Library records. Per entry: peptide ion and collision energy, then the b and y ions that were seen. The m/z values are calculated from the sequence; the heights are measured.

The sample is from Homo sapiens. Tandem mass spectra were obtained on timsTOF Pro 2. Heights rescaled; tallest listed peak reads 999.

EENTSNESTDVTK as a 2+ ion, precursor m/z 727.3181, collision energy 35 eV
<peaks>
mz: 474.183, int: 999 <b4>
mz: 563.304, int: 346 <y5>
mz: 650.336, int: 806 <y6>
mz: 779.378, int: 226 <y7>
mz: 980.453, int: 886 <y9>
mz: 1081.501, int: 427 <y10>
mz: 1195.544, int: 620 <y11>
</peaks>

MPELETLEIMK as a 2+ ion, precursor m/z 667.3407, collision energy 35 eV
<peaks>
mz: 278.153, int: 591 <y2>
mz: 358.143, int: 268 <b3>
mz: 391.237, int: 346 <y3>
mz: 471.227, int: 634 <b4>
mz: 520.280, int: 579 <y4>
mz: 600.270, int: 494 <b5>
mz: 701.317, int: 245 <b6>
mz: 734.412, int: 408 <y6>
mz: 814.401, int: 171 <b7>
mz: 863.454, int: 999 <y7>
mz: 943.444, int: 397 <b8>
mz: 976.538, int: 350 <y8>
mz: 1056.528, int: 253 <b9>
mz: 1105.581, int: 354 <y9>
mz: 1202.634, int: 350 <y10>
</peaks>

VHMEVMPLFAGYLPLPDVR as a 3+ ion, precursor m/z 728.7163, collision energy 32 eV
<peaks>
mz: 412.693, int: 593 <b7(2+)>
mz: 486.267, int: 470 <y4>
mz: 497.218, int: 520 <b4>
mz: 542.770, int: 423 <b9(2+)>
mz: 578.288, int: 220 <b10(2+)>
mz: 596.286, int: 322 <b5>
mz: 599.351, int: 572 <y5>
mz: 688.331, int: 411 <b12(2+)>
mz: 696.404, int: 999 <y6>
mz: 727.327, int: 423 <b6>
mz: 744.873, int: 275 <b13(2+)>
mz: 809.488, int: 190 <y7>
mz: 937.463, int: 174 <b8>
mz: 972.551, int: 385 <y8>
mz: 1029.573, int: 212 <y9>
mz: 1084.532, int: 584 <b9>
mz: 1100.610, int: 322 <y10>
mz: 1212.590, int: 356 <b11>
mz: 1247.678, int: 161 <y11>
</peaks>

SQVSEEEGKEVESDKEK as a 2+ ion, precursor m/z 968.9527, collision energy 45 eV
<peaks>
mz: 402.198, int: 899 <b4>
mz: 606.309, int: 999 <y5>
mz: 735.352, int: 490 <y6>
mz: 834.420, int: 291 <y7>
mz: 963.463, int: 554 <y8>
mz: 1103.485, int: 463 <b10>
mz: 1148.579, int: 554 <y10>
</peaks>

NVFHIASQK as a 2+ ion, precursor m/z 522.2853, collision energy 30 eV
<peaks>
mz: 361.187, int: 325 <b3>
mz: 362.203, int: 467 <y3>
mz: 433.241, int: 349 <y4>
mz: 498.246, int: 999 <b4>
mz: 546.325, int: 418 <y5>
mz: 611.330, int: 443 <b5>
mz: 682.367, int: 240 <b6>
mz: 683.383, int: 418 <y6>
mz: 769.399, int: 296 <b7>
mz: 830.452, int: 894 <y7>
mz: 897.458, int: 309 <b8>
</peaks>

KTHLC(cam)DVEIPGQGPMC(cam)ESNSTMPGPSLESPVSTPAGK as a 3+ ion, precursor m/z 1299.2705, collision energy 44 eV
<peaks>
mz: 372.224, int: 999 <y4>
mz: 712.375, int: 711 <y15(2+)>
mz: 755.350, int: 293 <b6>
mz: 828.419, int: 384 <y17(2+)>
mz: 843.457, int: 547 <y9>
mz: 854.419, int: 553 <b7>
mz: 1020.453, int: 356 <b18(2+)>
mz: 1096.546, int: 378 <b9>
mz: 1237.034, int: 435 <b22(2+)>
</peaks>

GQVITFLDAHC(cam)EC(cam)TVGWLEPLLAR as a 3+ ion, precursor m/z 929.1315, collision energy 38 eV
<peaks>
mz: 285.156, int: 898 <b3>
mz: 359.240, int: 802 <y3>
mz: 499.287, int: 500 <b5>
mz: 499.295, int: 550 <y8(2+)>
mz: 569.377, int: 544 <y5>
mz: 698.420, int: 999 <y6>
mz: 759.440, int: 471 <b7>
mz: 811.504, int: 443 <y7>
mz: 816.861, int: 870 <b14(2+)>
mz: 894.906, int: 662 <b16(2+)>
mz: 920.945, int: 359 <y15(2+)>
mz: 997.583, int: 471 <y8>
mz: 1013.977, int: 303 <y17(2+)>
mz: 1044.488, int: 399 <b18(2+)>
mz: 1054.604, int: 640 <y9>
mz: 1070.519, int: 511 <y18(2+)>
mz: 1082.563, int: 505 <b10>
mz: 1153.673, int: 314 <y10>
mz: 1194.577, int: 741 <y20(2+)>
mz: 1251.119, int: 387 <y21(2+)>
mz: 1300.654, int: 415 <y22(2+)>
</peaks>

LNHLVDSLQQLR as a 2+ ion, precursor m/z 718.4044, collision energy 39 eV
<peaks>
mz: 288.203, int: 228 <y2>
mz: 365.193, int: 851 <b3>
mz: 416.262, int: 120 <y3>
mz: 478.277, int: 411 <b4>
mz: 544.320, int: 577 <y4>
mz: 577.346, int: 226 <b5>
mz: 657.404, int: 288 <y5>
mz: 692.373, int: 325 <b6>
mz: 744.436, int: 491 <y6>
mz: 779.405, int: 178 <b7>
mz: 859.463, int: 438 <y7>
mz: 892.489, int: 23 <b8>
mz: 958.532, int: 999 <y8>
mz: 1020.547, int: 138 <b9>
mz: 1071.616, int: 616 <y9>
mz: 1148.606, int: 136 <b10>
mz: 1208.675, int: 191 <y10>
mz: 1261.690, int: 145 <b11>
</peaks>

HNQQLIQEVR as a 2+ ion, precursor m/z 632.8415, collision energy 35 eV
<peaks>
mz: 274.187, int: 427 <y2>
mz: 380.168, int: 504 <b3>
mz: 403.230, int: 417 <y3>
mz: 508.226, int: 407 <b4>
mz: 531.289, int: 398 <y4>
mz: 621.310, int: 999 <b5>
mz: 644.373, int: 393 <y5>
mz: 734.394, int: 417 <b6>
mz: 757.457, int: 306 <y6>
mz: 862.453, int: 388 <b7>
mz: 885.515, int: 834 <y7>
mz: 1013.574, int: 218 <y8>
mz: 1127.617, int: 635 <y9>
</peaks>

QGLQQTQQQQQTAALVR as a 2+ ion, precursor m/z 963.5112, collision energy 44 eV
<peaks>
mz: 274.187, int: 642 <y2>
mz: 387.271, int: 547 <y3>
mz: 458.309, int: 999 <y4>
mz: 529.346, int: 547 <y5>
mz: 555.289, int: 491 <b5>
mz: 630.393, int: 798 <y6>
mz: 656.336, int: 497 <b6>
mz: 758.452, int: 837 <y7>
mz: 784.395, int: 514 <b7>
mz: 886.510, int: 524 <y8>
mz: 912.453, int: 441 <b8>
mz: 1014.569, int: 301 <y9>
mz: 1040.512, int: 357 <b9>
mz: 1142.628, int: 346 <y10>
mz: 1371.734, int: 190 <y12>
mz: 1499.792, int: 324 <y13>
</peaks>

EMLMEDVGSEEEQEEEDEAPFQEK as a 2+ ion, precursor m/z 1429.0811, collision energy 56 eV
<peaks>
mz: 374.174, int: 764 <b3>
mz: 634.258, int: 580 <b5>
mz: 648.335, int: 521 <y5>
mz: 719.372, int: 610 <y6>
mz: 749.284, int: 999 <b6>
</peaks>

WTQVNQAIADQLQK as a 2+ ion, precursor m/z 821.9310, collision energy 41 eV
<peaks>
mz: 288.134, int: 253 <b2>
mz: 388.255, int: 230 <y3>
mz: 416.193, int: 352 <b3>
mz: 515.261, int: 290 <b4>
mz: 516.314, int: 255 <y4>
mz: 629.304, int: 210 <b5>
mz: 631.341, int: 295 <y5>
mz: 702.378, int: 999 <y6>
mz: 757.363, int: 346 <b6>
mz: 815.462, int: 207 <y7>
mz: 886.499, int: 116 <y8>
mz: 1012.521, int: 179 <b9>
mz: 1014.558, int: 465 <y9>
mz: 1128.601, int: 253 <y10>
mz: 1227.669, int: 275 <y11>
mz: 1355.728, int: 207 <y12>
mz: 1456.775, int: 224 <y13>
</peaks>

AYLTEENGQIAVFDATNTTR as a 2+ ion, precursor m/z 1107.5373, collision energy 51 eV
<peaks>
mz: 592.305, int: 999 <y5>
mz: 663.342, int: 559 <y6>
mz: 707.325, int: 663 <b6>
mz: 778.369, int: 408 <y7>
mz: 925.437, int: 815 <y8>
mz: 1006.448, int: 743 <b9>
mz: 1024.506, int: 711 <y9>
mz: 1095.543, int: 503 <y10>
mz: 1190.569, int: 616 <b11>
mz: 1208.627, int: 80 <y11>
mz: 1393.707, int: 536 <y13>
</peaks>

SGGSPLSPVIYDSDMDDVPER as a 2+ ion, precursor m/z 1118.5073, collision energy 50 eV
<peaks>
mz: 386.167, int: 943 <b5>
mz: 401.214, int: 763 <y3>
mz: 499.251, int: 634 <b6>
mz: 500.283, int: 701 <y4>
mz: 586.283, int: 471 <b7>
mz: 615.310, int: 225 <y5>
mz: 683.336, int: 600 <b8>
mz: 730.337, int: 505 <y6>
mz: 782.404, int: 999 <b9>
mz: 861.377, int: 657 <y7>
mz: 895.488, int: 331 <b10>
mz: 1058.552, int: 528 <b11>
mz: 1063.436, int: 365 <y9>
mz: 1178.463, int: 253 <y10>
mz: 1341.526, int: 281 <y11>
mz: 1650.732, int: 415 <y14>
</peaks>